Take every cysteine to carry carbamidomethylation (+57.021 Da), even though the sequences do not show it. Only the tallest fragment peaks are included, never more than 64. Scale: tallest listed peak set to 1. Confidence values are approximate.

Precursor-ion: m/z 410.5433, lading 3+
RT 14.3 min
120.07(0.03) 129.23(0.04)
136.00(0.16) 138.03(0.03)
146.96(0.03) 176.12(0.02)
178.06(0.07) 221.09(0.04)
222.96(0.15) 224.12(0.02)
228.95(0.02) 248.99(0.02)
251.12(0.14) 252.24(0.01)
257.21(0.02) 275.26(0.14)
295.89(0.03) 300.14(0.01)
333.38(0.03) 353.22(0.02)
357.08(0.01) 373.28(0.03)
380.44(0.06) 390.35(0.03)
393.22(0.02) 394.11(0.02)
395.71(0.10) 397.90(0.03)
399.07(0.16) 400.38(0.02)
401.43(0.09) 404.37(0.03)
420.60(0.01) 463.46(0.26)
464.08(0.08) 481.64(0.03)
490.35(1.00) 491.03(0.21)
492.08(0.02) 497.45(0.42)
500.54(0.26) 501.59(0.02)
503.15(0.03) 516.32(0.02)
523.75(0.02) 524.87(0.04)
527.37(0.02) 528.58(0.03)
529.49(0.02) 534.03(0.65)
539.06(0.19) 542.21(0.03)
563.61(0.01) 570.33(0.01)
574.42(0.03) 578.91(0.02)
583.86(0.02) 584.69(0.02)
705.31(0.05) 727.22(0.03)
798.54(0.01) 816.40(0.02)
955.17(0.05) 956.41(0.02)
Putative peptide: YSYGGQALDKK
ID confidence: 99%
Error: -0.6 ppm
Bonds covered: 8 of 10
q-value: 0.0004
Taxon: Anaerotignum neopropionicum
Neutral mass: 1228.608 Da
Cleavage: one end was not made by the enzyme
Order not shown by the fragments: Y3-G4, G5-Q6
Ions assigned: imm Y 136.00, a2 222.96, b2 251.12, y2-H2O 257.21, y2 275.26, y3-NH3 373.28, y7++ 380.44, y3 390.35, y9++ 490.35, y10++ 534.03, b10++ 542.21, y5 574.42, b7 727.22

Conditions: Organisms in this study: Acetobacterium wieringae and Anaerotignum neopropionicum DSM 3847. Sample conditions: strain: Acetobacterium wieringae strain JM + Anaerotignum neopropionicum DSM 3847; material: cell pellet; treatment: carbon monoxide with 20 mM acetate; medium: basal medium with 1 mM formate, 0.1 g/L yeast extract, 20 mM acetate, CO/N2/CO2 (50:30:20) headspace; time: day 4; extract: SDS lysate, in-gel trypsin digest; fraction: gel slice 1. Cleaved with trypsin. Setup: LTQ Orbitrap, CID. Fragments were measured at unit resolution, so match them within 0.5 m/z.